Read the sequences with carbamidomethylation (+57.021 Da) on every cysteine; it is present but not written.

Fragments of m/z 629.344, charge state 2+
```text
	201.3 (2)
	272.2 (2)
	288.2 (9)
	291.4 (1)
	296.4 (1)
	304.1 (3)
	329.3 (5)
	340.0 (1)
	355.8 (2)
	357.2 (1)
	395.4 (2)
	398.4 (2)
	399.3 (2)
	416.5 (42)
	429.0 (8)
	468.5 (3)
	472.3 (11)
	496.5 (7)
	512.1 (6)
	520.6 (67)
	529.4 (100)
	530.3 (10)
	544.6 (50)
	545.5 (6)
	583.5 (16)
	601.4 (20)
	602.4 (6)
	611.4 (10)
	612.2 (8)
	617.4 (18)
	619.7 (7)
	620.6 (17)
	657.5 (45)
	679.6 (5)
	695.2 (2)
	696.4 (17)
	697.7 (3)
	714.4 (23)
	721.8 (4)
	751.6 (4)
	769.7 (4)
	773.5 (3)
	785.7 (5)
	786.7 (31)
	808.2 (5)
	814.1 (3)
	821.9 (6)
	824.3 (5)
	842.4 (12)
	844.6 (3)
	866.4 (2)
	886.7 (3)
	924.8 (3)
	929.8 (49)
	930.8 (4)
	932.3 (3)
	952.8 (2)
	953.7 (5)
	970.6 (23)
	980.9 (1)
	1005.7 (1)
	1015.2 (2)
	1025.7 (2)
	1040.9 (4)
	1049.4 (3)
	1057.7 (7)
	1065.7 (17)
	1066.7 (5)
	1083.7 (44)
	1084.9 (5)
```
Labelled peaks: 201.3 is b(2) | 288.2 is y(2) | 329.3 is b(3) | 398.4 is y(3)-H2O | 399.3 is y(3)-NH3 | 416.5 is y(3) | 472.3 is b(4) | 520.6 is y(8)-H2O 2+ | 529.4 is y(8) 2+ | 544.6 is y(4) | 545.5 is y(4) 13C | 583.5 is b(5)-H2O | 601.4 is b(5) | 602.4 is b(5) 13C | 620.6 is precursor-H2O 2+ | 657.5 is y(5) | 696.4 is b(6)-H2O | 714.4 is b(6) | 786.7 is y(6) | 842.4 is b(7) | 929.8 is y(7) | 930.8 is y(7) 13C | 953.7 is b(8)-NH3 | 970.6 is b(8) | 1057.7 is y(8) | 1065.7 is b(9)-H2O | 1083.7 is b(9) | 1084.9 is b(9) 13C
Match: SIQE[Methyl]ELQQLR (0.90)
Mods: methylation on E4
Monoisotopic mass: 1256.6725 Da
Explained intensity: 79%
Protein: Plectin (PLEC, Q15149)
Protein's organism: Homo sapiens
Neutral mass: 1256.673 Da
Residues whose order the peaks leave open: S1-I2

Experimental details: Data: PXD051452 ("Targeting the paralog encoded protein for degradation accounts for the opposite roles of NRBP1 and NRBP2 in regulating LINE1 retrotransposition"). The sample is from Homo sapiens. Experimental condition: strain: MCF-7; material: cells; extract: immunoprecipitate, in-gel trypsin digest. Proteolysis was carried out with trypsin. Fragment masses are of low resolution, good to about 0.5 m/z.